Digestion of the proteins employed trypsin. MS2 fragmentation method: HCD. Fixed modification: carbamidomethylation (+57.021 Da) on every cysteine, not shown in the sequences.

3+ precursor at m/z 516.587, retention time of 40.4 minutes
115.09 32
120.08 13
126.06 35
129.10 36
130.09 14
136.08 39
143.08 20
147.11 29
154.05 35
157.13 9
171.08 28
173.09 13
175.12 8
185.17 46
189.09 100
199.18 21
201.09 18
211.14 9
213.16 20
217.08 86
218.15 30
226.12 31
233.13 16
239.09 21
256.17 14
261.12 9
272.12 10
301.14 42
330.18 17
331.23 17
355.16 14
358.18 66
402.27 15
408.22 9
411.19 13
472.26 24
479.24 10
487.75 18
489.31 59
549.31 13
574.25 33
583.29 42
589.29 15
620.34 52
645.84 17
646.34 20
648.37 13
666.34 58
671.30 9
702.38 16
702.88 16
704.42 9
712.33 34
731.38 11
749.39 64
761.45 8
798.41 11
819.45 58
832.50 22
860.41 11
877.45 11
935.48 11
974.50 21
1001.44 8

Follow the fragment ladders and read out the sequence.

A precursor at m/z 516.587 with charge 3+ means a neutral mass of 1546.739 Da.

y series, reading in from the C-terminus, initial value water plus a proton (19.018):
y1 147.11: +128.09 = K
y2 218.15: +71.04 = A
y3 331.23: +113.08 = L/I
y4 402.27: +71.04 = A
y5 489.31: +87.04 = S
y6 620.34: +131.03 = M
y7 749.39: +129.05 = E
y8 877.45: +128.06 = Q
y9 974.50: +97.05 = P
How far from the last y ion to MH+? 573.25 = a stretch that the mass alone does not identify

Reading the b ions from the N-terminus, with a proton (1.007) as the start:
b2 217.08: +216.07 = a gap consistent with D + T, or E + S
b4 411.19: +194.11 = a gap consistent with P + P
b5 574.25: +163.06 = Y
b6 671.30: +97.05 = P

The steps fix [216.07 Da][194.11 Da]YPQEMSALAK, where a mass stands for residues that they leave open. Each L may be isoleucine.

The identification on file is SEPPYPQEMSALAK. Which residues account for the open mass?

216.07: SE, 216.075 by calculation
194.11: PP, 194.106 by calculation
Total: 1546.734 Da calculated, 1546.739 Da from the precursor.

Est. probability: 99%
Fragment annotation: y1-H2O (129.10) | y1-NH3 (130.09) | immonium Y (136.08) | y1 (147.11) | a2 (189.09) | b2 (217.08) | y2 (218.15) | int PQ (226.12) | int PY-CO (233.13) | int ALA (256.17) | int PY (261.12) | y3 (331.23) | int PQE (355.16) | int PPY (358.18) | y4 (402.27) | b4 (411.19) | y9-NH3++ (479.24) | y9++ (487.75) | y5 (489.31) | b5 (574.25) | int PPYPQ (583.29) | y6 (620.34) | y12++ (666.34) | b6 (671.30) | int PPYPQE (712.33) | y7-H2O (731.38) | y7 (749.39) | y8-NH3 (860.41) | y8 (877.45) | y9 (974.50)